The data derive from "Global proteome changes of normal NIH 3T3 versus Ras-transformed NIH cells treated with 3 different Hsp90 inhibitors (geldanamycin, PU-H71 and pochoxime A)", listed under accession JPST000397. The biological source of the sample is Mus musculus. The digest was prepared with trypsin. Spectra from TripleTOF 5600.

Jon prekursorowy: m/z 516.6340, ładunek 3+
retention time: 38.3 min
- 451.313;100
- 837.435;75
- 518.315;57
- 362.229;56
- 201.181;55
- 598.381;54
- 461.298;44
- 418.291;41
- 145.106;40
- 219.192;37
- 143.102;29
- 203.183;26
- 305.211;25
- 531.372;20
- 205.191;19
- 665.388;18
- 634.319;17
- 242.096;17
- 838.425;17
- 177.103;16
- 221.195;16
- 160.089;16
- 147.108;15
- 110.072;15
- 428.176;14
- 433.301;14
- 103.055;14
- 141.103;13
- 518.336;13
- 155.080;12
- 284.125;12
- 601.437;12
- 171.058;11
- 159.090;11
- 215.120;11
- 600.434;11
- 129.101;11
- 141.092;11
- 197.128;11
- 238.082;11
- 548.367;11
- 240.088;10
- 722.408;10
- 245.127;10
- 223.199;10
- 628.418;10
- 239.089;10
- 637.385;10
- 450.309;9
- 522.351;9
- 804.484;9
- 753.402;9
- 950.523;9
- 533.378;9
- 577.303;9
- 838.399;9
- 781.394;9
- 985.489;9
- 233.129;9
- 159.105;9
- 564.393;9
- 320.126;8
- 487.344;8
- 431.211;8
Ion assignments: whole tag (305.21), b1 (362.23), a2 (433.30), y1 (451.31), b2 (461.30), b3 (518.32), y2 (598.38), b4 (665.39), b5 (722.41), b6 (837.44), b7 (950.52)
ID: (itraq8)-GVGFGDIFK(itraq8)
Conf.: 99%
Other contenders: none close
Modifications: an iTRAQ 8-plex tag on the N-terminus and an iTRAQ 8-plex tag on K9; Calculated monoisotopic mass: 1546.8969 Da; Error: -10.8 ppm; Intensity explained: 37%; Source protein: SH3 domain-containing kinase-binding protein 1 (Sh3kbp1, Q8R550); Location: 256-264; Observed mass: 1546.880 Da